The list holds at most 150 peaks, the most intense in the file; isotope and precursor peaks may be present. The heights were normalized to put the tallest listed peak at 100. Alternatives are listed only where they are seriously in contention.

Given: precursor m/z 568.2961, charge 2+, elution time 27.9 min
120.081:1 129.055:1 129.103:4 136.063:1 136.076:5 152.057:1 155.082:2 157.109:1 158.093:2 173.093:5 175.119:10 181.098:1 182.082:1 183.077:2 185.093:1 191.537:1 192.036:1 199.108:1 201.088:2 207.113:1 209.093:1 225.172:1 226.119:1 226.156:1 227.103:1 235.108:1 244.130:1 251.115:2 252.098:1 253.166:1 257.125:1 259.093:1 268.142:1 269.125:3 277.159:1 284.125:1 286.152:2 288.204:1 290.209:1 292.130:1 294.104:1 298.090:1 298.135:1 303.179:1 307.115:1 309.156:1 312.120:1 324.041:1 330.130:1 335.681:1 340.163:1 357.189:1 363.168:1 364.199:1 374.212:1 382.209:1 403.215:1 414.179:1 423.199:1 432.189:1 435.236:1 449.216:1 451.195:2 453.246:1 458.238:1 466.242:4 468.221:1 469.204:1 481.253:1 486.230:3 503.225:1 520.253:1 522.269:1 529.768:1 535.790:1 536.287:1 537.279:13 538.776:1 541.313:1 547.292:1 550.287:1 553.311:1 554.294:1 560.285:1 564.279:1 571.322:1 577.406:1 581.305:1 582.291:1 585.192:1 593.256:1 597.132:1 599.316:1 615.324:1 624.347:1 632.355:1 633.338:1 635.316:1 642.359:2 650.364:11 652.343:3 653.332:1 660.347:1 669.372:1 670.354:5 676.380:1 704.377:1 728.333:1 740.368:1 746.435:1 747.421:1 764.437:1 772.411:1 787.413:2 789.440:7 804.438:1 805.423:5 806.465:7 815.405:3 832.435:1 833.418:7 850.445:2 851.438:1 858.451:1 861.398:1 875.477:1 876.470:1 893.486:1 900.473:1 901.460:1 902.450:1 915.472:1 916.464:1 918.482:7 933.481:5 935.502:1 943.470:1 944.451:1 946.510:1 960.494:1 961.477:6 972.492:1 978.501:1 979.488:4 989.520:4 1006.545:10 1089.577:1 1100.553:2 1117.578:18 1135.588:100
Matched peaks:
ion	m/z
y1	175.119
y2	303.179
y3	466.242
y4	537.279
y5	650.364
y6	806.465
y7	935.502
y8	1006.545
b2	201.088
b3	330.130
b4	486.230
b5	599.316
b6	670.354
b6^2	335.681
b7	833.418
b8	961.477
y1-H2O	157.109
y1-NH3	158.093
y2-NH3	286.152
y3-NH3	449.216
y4-NH3	520.253
y5-NH3	633.338
y6-NH3	789.440
y7-NH3	918.482
y8-NH3	989.520
b2-H2O	183.077
b3-H2O	312.120
b4-H2O	468.221
b4-NH3	469.204
b4-NH3^2	235.108
b5-H2O	581.305
b5-NH3	582.291
b6-H2O	652.343
b6-NH3	653.332
b7-H2O	815.405
b8-H2O	943.470
b8-NH3	944.451
a2	173.093
a4	458.238
a5	571.322
a6	642.359
a7	805.423
a8	933.481
precursor	1135.588
internal YQ	292.130
internal AER	357.189
internal AYQ	363.168
Y immonium	136.076
Sequence: EAERIAYQR
Estimated probability: 0.99
Mass error: -0.5 ppm; Matched intensity: 74%; Protein match: Caldesmon (CALD1, Q05682); Location: 21-29; Precursor neutral mass: 1134.578 Da; Order taken from the database: none

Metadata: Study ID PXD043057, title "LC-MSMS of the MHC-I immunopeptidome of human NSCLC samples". The sample originates from Homo sapiens. Experimental condition: material: lung tumor tissue; clinical group: non-small cell lung carcinoma; extract: MHC class I immunoprecipitation (W6/32), eluted peptides. There was no protease digestion in this experiment. MS/MS acquired on orbitrap.